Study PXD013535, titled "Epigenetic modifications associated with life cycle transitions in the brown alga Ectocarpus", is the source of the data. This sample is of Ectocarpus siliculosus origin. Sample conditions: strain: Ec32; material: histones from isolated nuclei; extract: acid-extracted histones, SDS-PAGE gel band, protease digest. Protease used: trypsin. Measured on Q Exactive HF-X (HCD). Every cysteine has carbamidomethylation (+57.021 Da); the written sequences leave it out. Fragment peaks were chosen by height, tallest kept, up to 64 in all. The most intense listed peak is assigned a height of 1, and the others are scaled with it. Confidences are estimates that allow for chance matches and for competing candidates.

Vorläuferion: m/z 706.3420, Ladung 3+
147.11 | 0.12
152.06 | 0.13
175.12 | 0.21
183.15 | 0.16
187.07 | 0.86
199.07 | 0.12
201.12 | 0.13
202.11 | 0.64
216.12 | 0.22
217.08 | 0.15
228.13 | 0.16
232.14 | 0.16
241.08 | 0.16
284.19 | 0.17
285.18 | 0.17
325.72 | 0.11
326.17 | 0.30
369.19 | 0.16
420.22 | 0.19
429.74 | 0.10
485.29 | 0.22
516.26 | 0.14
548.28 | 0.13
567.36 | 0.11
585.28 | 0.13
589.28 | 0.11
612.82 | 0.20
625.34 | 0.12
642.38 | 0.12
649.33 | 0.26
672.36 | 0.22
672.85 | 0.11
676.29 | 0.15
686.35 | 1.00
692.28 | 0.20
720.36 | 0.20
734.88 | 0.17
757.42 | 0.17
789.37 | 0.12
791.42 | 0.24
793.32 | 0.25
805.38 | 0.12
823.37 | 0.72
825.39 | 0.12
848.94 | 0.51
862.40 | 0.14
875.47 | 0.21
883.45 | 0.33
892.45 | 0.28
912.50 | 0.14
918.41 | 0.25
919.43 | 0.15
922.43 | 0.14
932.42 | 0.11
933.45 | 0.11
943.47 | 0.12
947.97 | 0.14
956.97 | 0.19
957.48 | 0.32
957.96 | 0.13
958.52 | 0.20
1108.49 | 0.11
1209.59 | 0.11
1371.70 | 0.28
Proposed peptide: GGLFLHMRPGSAFPLDSEEG
Reliability: 0.99
Other candidates: none found
Elemental formula: C94H141N25O29S
Monoisotopic mass: 2116.0048 Da
Precursor error: -0.3 ppm
Share of listed intensity explained: 39%
Bonds covered: 11 of 19
Source protein: Plastid lipid-associated protein/fibrillin conserved domain-containing protein (Esi_0026_0121, D8LJM8)
Taxon: Ectocarpus siliculosus
Precursor neutral mass: 2116.004 Da
Peak labels:
147.11 | 0.12 (n/a)
152.06 | 0.13 (n/a)
175.12 | 0.21 (n/a)
183.15 | 0.16 (n/a)
187.07 | 0.86 (y2-H2O)
199.07 | 0.12 (n/a)
201.12 | 0.13 (n/a)
202.11 | 0.64 (n/a)
216.12 | 0.22 (n/a)
217.08 | 0.15 (n/a)
228.13 | 0.16 (b3)
232.14 | 0.16 (n/a)
241.08 | 0.16 (n/a)
284.19 | 0.17 (n/a)
285.18 | 0.17 (n/a)
325.72 | 0.11 (n/a)
326.17 | 0.30 (internal-PLD)
369.19 | 0.16 (n/a)
420.22 | 0.19 (n/a)
429.74 | 0.10 (n/a)
485.29 | 0.22 (n/a)
516.26 | 0.14 (n/a)
548.28 | 0.13 (n/a)
567.36 | 0.11 (n/a)
585.28 | 0.13 (n/a)
589.28 | 0.11 (n/a)
612.82 | 0.20 (b12²⁺)
625.34 | 0.12 (b6)
642.38 | 0.12 (n/a)
649.33 | 0.26 (n/a)
672.36 | 0.22 (n/a)
672.85 | 0.11 (n/a)
676.29 | 0.15 (n/a)
686.35 | 1.00 (b13²⁺)
692.28 | 0.20 (n/a)
720.36 | 0.20 (n/a)
734.88 | 0.17 (b14²⁺)
757.42 | 0.17 (n/a)
789.37 | 0.12 (n/a)
791.42 | 0.24 (b15²⁺)
793.32 | 0.25 (n/a)
805.38 | 0.12 (n/a)
823.37 | 0.72 (n/a)
825.39 | 0.12 (n/a)
848.94 | 0.51 (b16²⁺)
862.40 | 0.14 (n/a)
875.47 | 0.21 (n/a)
883.45 | 0.33 (b17-H2O²⁺)
892.45 | 0.28 (b17²⁺)
912.50 | 0.14 (b8)
918.41 | 0.25 (n/a)
919.43 | 0.15 (n/a)
922.43 | 0.14 (n/a)
932.42 | 0.11 (n/a)
933.45 | 0.11 (n/a)
943.47 | 0.12 (n/a)
947.97 | 0.14 (b18-H2O²⁺)
956.97 | 0.19 (b18²⁺)
957.48 | 0.32 (b18²⁺ M+1)
957.96 | 0.13 (n/a)
958.52 | 0.20 (n/a)
1108.49 | 0.11 (y11)
1209.59 | 0.11 (n/a)
1371.70 | 0.28 (b13)